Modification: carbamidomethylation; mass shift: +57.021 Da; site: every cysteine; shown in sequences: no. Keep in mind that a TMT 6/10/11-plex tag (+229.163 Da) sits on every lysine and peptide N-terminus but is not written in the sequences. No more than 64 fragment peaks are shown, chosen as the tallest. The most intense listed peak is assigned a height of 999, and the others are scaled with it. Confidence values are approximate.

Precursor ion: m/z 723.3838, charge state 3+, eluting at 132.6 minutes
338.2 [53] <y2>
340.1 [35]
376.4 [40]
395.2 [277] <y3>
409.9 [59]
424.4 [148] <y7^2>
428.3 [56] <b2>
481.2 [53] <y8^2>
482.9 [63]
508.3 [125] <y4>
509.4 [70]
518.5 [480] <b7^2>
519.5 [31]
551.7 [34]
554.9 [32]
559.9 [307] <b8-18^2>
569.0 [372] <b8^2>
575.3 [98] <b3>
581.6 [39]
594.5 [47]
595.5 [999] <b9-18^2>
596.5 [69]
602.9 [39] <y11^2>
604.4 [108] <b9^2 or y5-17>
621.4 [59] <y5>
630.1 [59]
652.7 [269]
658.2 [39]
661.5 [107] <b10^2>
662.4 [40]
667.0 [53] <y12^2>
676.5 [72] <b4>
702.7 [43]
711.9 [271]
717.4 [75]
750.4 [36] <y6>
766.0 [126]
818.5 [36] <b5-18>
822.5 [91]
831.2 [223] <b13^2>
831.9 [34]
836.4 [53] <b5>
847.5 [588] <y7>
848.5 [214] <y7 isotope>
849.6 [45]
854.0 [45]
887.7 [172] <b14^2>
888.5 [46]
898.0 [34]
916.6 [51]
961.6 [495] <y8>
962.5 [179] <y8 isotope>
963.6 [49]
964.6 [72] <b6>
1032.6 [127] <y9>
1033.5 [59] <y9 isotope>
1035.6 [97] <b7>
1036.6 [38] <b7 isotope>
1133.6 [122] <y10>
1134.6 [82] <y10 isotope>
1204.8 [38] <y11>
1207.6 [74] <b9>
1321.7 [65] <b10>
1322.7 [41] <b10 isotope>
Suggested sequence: VVFTCQATANPEILGYR
Posterior probability: 99%
Mods: only the fixed ones
Molecular formula: C94[13C]4H155N24[15N]O28S
Precursor error: -0.1 ppm
Cleavages seen: 14 of 16
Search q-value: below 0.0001
Species: Homo sapiens
Stretches of unproven order: V1-V2, Y16-R17

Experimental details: Derived from Homo sapiens. Digest: trypsin. Spectra were recorded on Orbitrap Fusion using CID fragmentation. Fragments were measured at unit resolution, so match them within 0.5 m/z.